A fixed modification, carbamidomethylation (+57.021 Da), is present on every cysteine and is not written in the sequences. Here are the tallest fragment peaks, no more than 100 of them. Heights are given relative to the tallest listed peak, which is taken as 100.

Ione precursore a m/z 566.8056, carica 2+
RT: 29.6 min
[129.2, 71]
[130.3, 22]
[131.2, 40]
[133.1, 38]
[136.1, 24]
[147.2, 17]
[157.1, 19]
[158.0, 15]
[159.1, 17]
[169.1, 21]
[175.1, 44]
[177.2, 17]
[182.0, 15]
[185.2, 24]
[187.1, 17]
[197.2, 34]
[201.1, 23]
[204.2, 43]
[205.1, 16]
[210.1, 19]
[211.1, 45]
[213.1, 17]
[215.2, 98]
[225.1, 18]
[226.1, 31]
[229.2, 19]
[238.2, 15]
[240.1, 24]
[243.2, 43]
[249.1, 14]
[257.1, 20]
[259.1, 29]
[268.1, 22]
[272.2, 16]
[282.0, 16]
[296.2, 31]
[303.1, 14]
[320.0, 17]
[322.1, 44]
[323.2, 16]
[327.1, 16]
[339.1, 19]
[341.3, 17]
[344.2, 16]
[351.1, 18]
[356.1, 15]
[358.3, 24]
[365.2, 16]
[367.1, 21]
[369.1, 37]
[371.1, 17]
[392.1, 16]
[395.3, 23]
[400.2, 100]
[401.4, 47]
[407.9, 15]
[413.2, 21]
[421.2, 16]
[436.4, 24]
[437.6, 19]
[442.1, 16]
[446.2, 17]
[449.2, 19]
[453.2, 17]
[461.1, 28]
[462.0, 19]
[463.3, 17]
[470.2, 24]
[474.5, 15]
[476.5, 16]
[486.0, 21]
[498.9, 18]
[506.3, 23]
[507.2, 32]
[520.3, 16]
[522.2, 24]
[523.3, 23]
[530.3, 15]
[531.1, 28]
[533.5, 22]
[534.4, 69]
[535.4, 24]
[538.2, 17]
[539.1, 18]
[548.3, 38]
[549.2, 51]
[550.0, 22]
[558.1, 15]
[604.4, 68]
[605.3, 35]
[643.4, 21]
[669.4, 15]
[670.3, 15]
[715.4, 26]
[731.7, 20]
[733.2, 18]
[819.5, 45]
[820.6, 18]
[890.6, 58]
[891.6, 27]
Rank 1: ELASQGFPVGK
Match confidence: 99%
Modifications: none
Matched intensity: 28%
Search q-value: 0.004
Observed mass: 1131.597 Da
Annotated peaks: y1 = 147.2, y2 = 204.2, y4 = 400.2, y6 = 604.4, y8 = 819.5, y9 = 890.6, b2 = 243.2, y1-H2O = 129.2, y2-NH3 = 187.1, b2-H2O = 225.1, b3-H2O = 296.2, b7-H2O = 715.4, a2 = 215.2, p-H2O++ = 558.1, y6 13C = 605.3, y8 13C = 820.6, y9 13C = 891.6

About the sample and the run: Taxon: Sus scrofa domesticus. The study asks which proteins in seminal plasma extracellular vesicles relate to sperm motility in boars. Eight Duroc boars were split into high and low sperm motility groups (four each), and vesicle proteomes were compared by label-free LC-MS/MS alongside whole-transcriptome sequencing. Sample conditions: strain: Duroc; material: seminal plasma extracellular vesicles; method: nano-LC C18, Orbitrap Fusion Lumos, positive mode, data-dependent acquisition. The protease used was trypsin. The fragmentation method was HCD. MS2 resolution: low (0.5 m/z tolerance).